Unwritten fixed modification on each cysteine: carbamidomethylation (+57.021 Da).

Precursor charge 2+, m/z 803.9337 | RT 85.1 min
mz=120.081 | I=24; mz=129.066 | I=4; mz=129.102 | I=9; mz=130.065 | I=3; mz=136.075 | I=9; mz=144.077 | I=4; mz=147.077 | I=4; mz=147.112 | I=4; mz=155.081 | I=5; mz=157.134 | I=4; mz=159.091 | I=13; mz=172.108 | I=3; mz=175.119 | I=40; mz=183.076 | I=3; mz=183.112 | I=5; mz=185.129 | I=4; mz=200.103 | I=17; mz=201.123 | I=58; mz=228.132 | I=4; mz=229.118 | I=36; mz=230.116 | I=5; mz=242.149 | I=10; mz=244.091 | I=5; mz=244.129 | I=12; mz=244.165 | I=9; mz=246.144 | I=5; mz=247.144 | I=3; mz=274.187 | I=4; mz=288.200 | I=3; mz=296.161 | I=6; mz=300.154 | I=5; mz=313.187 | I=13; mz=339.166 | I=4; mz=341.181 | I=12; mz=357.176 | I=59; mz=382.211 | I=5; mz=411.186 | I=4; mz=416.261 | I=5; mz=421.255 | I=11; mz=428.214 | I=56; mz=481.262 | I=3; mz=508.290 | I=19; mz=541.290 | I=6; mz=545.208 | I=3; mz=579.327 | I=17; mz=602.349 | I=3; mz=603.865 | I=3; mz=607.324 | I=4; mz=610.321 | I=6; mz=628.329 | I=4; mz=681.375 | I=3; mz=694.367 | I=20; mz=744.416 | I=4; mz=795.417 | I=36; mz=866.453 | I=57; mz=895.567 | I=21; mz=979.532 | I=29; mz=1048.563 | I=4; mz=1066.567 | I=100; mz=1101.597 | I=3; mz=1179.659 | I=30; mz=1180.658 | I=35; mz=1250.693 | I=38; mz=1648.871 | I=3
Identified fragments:
ion	m/z
y1 +R	175.119
y2 +V	274.187
y3 +F	421.255
y4 +S	508.290
y5 +W	694.367
y6 +T	795.417
y7 +A	866.453
y8 +L	979.532
y9 +S	1066.567
y10 +L	1179.659
y11 +A	1250.693
b2 +DL	229.118
b3 +Q	357.176
b4 +A	428.214
b6 +LS	628.329
y8-H2O 2+	481.262
y9-H2O	1048.563
b3-H2O	339.166
b4-NH3	411.186
b6-H2O	610.321
a2	201.123
internal AL-CO	157.134
internal QA-CO	172.108
internal AL	185.129
internal QA	200.103
internal LQ	242.149
internal FV	247.144
internal LQA	313.187
Imm-F	120.081
Imm-W	159.091
y10 13C	1180.658
Best match: DLQALSLATWSFVR 99%
Modified residues: none
Calculated mass: 1605.8515 Da
Precursor error: +0.8 ppm
Explained intensity: 79%
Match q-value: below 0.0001
Source protein: Uncharacterized protein (PHATRDRAFT_26635, B7FV45)
Location: 206-219
Organism: Phaeodactylum tricornutum
Precursor neutral mass: 1605.853 Da

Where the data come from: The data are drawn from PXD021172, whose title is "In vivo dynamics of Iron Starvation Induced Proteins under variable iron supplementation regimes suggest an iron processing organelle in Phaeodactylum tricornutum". The analysed material came from Phaeodactylum tricornutum. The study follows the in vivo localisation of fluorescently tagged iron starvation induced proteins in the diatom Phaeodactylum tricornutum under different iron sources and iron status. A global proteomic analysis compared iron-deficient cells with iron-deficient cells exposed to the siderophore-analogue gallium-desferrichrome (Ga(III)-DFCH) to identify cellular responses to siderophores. For digestion, trypsin was used. The mass spectrometer was Q Exactive Plus.